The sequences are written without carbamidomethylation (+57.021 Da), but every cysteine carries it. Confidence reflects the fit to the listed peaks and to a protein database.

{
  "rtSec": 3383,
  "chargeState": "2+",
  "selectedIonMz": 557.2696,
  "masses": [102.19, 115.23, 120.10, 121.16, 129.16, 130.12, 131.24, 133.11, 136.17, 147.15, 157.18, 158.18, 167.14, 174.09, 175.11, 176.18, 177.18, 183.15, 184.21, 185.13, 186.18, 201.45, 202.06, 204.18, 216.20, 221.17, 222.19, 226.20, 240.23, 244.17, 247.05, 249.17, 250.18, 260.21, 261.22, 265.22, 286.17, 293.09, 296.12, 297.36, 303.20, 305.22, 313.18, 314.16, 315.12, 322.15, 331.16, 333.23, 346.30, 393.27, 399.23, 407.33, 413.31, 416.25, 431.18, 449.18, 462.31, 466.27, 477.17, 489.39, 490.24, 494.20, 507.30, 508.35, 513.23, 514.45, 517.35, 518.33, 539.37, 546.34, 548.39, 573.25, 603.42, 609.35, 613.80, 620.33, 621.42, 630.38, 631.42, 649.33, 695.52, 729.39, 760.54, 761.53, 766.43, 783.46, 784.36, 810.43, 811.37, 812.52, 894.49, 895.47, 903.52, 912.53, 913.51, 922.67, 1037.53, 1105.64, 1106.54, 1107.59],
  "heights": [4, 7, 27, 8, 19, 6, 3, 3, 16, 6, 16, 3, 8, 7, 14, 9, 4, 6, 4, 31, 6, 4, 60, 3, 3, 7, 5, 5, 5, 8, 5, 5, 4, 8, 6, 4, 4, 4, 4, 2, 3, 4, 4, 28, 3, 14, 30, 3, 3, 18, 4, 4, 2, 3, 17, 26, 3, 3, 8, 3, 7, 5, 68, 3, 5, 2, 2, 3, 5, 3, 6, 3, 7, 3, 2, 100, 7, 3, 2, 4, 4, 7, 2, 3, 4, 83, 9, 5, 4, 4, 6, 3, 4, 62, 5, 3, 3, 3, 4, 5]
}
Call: SNEYLNAFR, secure
Elemental formula: C49H72N14O16
Theoretical neutral mass: 1112.5251 Da
Error: -0.4 ppm
Matched intensity: 64%
Bonds covered: 7 of 8
Source protein: Uncharacterized protein (SPN3US_0022, G5DEB5)
Organism: Salmonella phage
Fragment assignments: 120.10 [imm(F)]; 136.17 [imm(Y)]; 157.18 [y1-H2O]; 174.09 [a2]; 175.11 [y1]; 185.13 [b2-NH3]; 202.06 [b2]; 303.20 [a3]; 305.22 [y2-NH3]; 313.18 [b3-H2O]; 314.16 [b3-NH3]; 322.15 [y2]; 331.16 [b3]; 393.27 [y3]; 477.17 [b4-NH3]; 490.24 [y4-NH3]; 494.20 [b4]; 507.30 [y4]; 508.35 [y4 13C]; 620.33 [y5]; 621.42 [y5 13C]; 766.43 [y6-NH3]; 783.46 [y6]; 784.36 [y6 13C]; 894.49 [y7-H2O]; 912.53 [y7]; 913.51 [y7 13C]

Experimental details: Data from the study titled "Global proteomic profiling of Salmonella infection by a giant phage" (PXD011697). Sample origin: Salmonella phage SPN3US. Experimental condition: material: cells; medium: M9CA medium with glucose. The sample was digested using trypsin. Which instrument? Orbitrap Fusion Lumos. Fragment m/z values are accurate only to about 0.5.